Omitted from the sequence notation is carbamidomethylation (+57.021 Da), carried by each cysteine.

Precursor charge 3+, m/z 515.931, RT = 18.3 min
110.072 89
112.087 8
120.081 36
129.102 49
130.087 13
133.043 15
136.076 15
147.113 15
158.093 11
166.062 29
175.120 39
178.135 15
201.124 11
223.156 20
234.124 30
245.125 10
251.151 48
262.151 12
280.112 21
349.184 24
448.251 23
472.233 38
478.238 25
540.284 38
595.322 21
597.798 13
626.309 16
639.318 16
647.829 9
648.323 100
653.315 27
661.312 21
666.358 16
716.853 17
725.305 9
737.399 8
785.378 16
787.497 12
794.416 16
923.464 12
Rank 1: LHTN(deam)REGAAFVSSR
Confidence in the match: almost certain
Could also be: none
Modifications: deamidation on N4 | Calculated monoisotopic mass: 1544.7696 Da | Explained intensity: 63% | Bonds covered: 13 of 13 | Protein match: Nuclear pore membrane glycoprotein 210-like (NUP210L, Q5VU65) | Location: 1312-1325
Peaks accounted for: 175.120 y1, 262.151 y2, 349.184 y3, 448.251 y4, 595.322 y5, 666.358 y6, 737.399 y7, 794.416 y8, 923.464 y9, 540.284 y10^2+, 597.798 y11^2+, 648.323 y12^2+, 716.853 y13^2+, 478.238 y13^3+, 251.151 b2, 158.093 y1-NH3, 245.125 y2-NH3, 639.318 y12-H2O^2+, 223.156 a2, 110.072 immonium H, 112.087 immonium R-NH3, 120.081 immonium F

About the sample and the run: The specimen is from Homo sapiens. Conditions of this sample: material: ejaculated spermatozoa. The enzyme used for digestion was trypsin. Fragmentation mode: HCD.